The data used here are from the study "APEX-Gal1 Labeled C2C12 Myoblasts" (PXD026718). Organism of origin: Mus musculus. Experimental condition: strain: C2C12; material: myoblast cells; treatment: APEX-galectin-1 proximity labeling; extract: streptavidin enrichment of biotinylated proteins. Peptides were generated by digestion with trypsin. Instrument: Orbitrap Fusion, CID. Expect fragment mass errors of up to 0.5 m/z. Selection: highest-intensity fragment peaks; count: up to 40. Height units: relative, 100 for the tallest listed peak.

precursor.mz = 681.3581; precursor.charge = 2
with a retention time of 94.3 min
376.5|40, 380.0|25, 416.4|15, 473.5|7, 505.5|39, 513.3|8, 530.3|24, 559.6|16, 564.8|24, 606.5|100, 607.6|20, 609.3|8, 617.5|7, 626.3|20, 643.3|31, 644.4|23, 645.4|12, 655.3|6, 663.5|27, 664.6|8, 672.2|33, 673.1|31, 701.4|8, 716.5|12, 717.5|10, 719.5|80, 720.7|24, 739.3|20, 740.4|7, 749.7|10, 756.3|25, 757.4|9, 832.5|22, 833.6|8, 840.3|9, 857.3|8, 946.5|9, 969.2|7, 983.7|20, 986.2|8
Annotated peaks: 376.5 (y1 +K[+229.1629]) | 505.5 (y2 +E) | 606.5 (y3 +T) | 719.5 (y4 +L) | 832.5 (y5 +L) | 946.5 (y6 +N) | 559.6 (y8++ +GN) | 416.4 (b4) | 530.3 (b5 +N) | 643.3 (b6 +L) | 756.3 (b7 +L) | 701.4 (y4-H2O) | 513.3 (b5-NH3) | 626.3 (b6-NH3) | 739.3 (b7-NH3) | 672.2 (precursor-H2O++) | 607.6 (y3 isotope) | 740.4 (b7-NH3 isotope) | 757.4 (b7 isotope) | 833.6 (y5 isotope)
Candidate: DEGNNLLTEK[+229.1629] (firm, 99%)
PTMs: a TMT 6/10/11-plex tag on K10; Theoretical neutral mass: 1360.7037 Da; Matched intensity: 65%; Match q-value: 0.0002; Protein's organism: Mus musculus; Measured neutral mass: 1360.702 Da